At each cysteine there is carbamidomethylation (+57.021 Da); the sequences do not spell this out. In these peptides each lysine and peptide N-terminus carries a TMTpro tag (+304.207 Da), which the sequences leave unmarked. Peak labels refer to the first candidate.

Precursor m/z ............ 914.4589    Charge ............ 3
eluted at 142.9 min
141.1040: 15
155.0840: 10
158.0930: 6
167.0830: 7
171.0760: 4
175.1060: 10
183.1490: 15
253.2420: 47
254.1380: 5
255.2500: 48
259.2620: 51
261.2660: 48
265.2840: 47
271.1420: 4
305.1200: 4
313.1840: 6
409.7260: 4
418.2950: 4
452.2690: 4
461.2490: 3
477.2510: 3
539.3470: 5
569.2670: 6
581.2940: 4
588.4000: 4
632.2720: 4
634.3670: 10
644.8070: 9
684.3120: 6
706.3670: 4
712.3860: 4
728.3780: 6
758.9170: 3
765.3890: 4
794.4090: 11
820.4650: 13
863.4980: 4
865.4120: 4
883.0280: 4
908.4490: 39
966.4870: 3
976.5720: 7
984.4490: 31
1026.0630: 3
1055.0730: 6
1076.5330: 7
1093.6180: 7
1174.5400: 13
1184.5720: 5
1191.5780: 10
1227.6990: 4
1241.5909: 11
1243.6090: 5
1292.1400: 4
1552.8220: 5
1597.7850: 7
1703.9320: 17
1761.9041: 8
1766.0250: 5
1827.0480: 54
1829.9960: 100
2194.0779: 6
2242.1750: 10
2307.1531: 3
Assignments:
- y5, 684.3120
- y8, 984.4490
- y10, 1184.5720
- y11, 1241.5909
- b1, 418.2950
- b3, 634.3670
- b4, 794.4090
- b5, 908.4490
- b7, 1076.5330
- b8, 1191.5780
- y1-NH3, 158.0930
- b8-NH3, 1174.5400
Proposed sequence: LTDCNPADPLVGSIATQYMTNR (90%)
Elemental formula: C110[13C]7H190N30[15N]2O39S2
Monoisotopic mass: 2740.3485 Da
Matched intensity: 19%
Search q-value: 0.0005
Observed mass: 2740.355 Da
Specificity: one end was not made by the enzyme
Residues whose order the peaks leave open: T2-D3, P6-A7, P9-V11, S13-I14, A15-Q17, Y18-R22

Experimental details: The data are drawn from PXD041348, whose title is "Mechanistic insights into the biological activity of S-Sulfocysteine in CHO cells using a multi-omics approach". Sample organism: Cricetulus griseus. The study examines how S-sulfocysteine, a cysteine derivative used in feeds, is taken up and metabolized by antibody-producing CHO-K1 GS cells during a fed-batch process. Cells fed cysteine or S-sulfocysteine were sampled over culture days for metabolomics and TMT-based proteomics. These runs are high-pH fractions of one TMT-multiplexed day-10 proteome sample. The proteins had been digested by trypsin. Which instrument? timsTOF Pro.